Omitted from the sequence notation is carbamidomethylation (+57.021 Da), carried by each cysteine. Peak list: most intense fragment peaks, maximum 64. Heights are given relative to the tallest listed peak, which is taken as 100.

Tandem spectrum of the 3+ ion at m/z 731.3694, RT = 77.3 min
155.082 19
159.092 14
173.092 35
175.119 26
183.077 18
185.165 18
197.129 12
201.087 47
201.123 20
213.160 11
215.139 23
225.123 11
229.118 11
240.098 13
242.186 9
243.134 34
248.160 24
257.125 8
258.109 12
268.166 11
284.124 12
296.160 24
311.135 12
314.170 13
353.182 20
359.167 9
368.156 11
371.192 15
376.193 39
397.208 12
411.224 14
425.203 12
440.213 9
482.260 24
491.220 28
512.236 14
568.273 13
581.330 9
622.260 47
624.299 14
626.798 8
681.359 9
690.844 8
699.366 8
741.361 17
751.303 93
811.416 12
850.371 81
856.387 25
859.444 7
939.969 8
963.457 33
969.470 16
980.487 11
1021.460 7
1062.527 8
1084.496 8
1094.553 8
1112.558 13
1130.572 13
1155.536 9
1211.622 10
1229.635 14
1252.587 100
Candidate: EALEQAGLKPADIDCVAYTK [99%]
Molecular formula: C95H154N24O33S; Error: +1.5 ppm; Intensity explained: 42%; Measured neutral mass: 2191.086 Da; Stretches of unproven order: E1-A2, E4-Q5, A6-L8, T19-K20
Fragment matches:
a2 173.09
b2-18 183.08
b2 201.09
y2 248.16
internal QAG 257.13
internal PAD 284.12
b3-18 296.16
b3 314.17
internal LEQ-18 353.18
internal LEQ 371.19
internal PADI 397.21
y3 411.22
b4-18 425.20
y4 482.26
internal PADID 512.24
y5 581.33
b6-18 624.30
y11^2 626.80
y12^2 690.84
y6 741.36
y15^2 811.42
y7 856.39
y17^2 939.97
y8 969.47
y9 1084.50
y10 1155.54
y11 1252.59

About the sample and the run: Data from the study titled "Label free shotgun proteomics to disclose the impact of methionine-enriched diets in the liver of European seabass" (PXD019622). Sampled organism(s): Dicentrarchus labrax. Recorded for this sample: material: liver; time: 85 days of feeding. The protease used was trypsin. Measured on Q Exactive.